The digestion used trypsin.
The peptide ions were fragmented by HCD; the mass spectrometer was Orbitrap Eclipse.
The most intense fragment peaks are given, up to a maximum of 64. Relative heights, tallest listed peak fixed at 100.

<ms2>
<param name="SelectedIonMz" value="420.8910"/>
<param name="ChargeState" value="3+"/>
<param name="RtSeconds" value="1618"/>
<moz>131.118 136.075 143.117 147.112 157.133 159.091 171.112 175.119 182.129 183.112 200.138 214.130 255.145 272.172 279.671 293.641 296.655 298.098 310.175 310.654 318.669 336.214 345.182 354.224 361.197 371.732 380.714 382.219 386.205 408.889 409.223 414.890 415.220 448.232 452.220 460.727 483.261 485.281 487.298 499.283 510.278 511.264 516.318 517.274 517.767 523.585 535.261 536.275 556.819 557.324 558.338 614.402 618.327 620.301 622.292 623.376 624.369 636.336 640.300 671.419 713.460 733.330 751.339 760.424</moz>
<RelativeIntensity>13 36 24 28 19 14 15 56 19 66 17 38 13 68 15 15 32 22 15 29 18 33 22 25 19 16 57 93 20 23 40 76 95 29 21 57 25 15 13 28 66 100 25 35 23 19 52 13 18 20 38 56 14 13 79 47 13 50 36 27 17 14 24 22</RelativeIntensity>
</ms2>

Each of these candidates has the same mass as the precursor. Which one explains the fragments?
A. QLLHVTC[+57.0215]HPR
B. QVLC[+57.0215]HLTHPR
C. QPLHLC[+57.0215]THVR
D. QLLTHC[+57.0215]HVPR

Option B, QVLC[+57.0215]HLTHPR.

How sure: 99%
Ions assigned: {"y1+": 175.119, "a2+": 200.138, "y2-NH3+": 255.145, "y2+": 272.172, "b5-H2O++": 310.654, "y8+++": 345.182, "y6++": 380.714, "y3+": 409.223, "precursor-H2O+++": 414.890, "precursor-NH3+++": 415.220, "y7-NH3++": 452.220, "y7++": 460.727, "y4+": 510.278, "y8++": 517.274, "b9-NH3++": 535.261, "b5-H2O+": 620.301, "y6+": 760.424}